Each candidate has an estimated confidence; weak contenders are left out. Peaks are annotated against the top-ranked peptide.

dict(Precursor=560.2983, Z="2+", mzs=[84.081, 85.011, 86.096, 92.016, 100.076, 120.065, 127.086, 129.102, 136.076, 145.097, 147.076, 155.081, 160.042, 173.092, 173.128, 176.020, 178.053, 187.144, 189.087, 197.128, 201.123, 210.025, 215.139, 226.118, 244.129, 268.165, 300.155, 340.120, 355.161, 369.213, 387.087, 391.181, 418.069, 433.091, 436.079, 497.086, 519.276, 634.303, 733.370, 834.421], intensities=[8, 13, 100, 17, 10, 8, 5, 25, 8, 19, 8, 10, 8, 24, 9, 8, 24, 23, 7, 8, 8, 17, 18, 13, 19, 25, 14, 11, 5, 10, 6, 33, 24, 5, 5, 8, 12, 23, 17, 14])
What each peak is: [(84.081, "immonium K-NH3"), (86.096, "immonium L/I"), (120.065, "y1"), (145.097, "a2"), (155.081, "b2-H2O"), (173.092, "b2"), (173.128, "internal TV-CO"), (187.144, "internal TL-CO"), (189.087, "y2-H2O"), (197.128, "internal TL-H2O"), (201.123, "internal TV"), (215.139, "internal TL"), (244.129, "internal DK"), (268.165, "b3-H2O"), (369.213, "b4-H2O"), (391.181, "y4"), (519.276, "y5"), (634.303, "y6"), (733.370, "y7"), (834.421, "y8")]
Likeliest peptide: ATLTVDKPSST
Probability: 99%
Molecular formula: C47H82N12O19; Monoisotopic mass: 1118.5819 Da; Precursor mass error: +0.1 ppm; Share of listed intensity explained: 63%; Bonds covered: 7 of 10; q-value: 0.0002; Stretches of unproven order: A1-T2, P8-S10

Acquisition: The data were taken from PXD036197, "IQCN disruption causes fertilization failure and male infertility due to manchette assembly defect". Sample origin: Mus musculus. Sample details: strain: C57BL/6J; material: testis; time: 8 weeks of age; extract: calmodulin immunoprecipitation eluate. The protein sample was treated with trypsin for digestion. MS used: Q Exactive HF. Note that fragments of known charge are reported as if singly charged.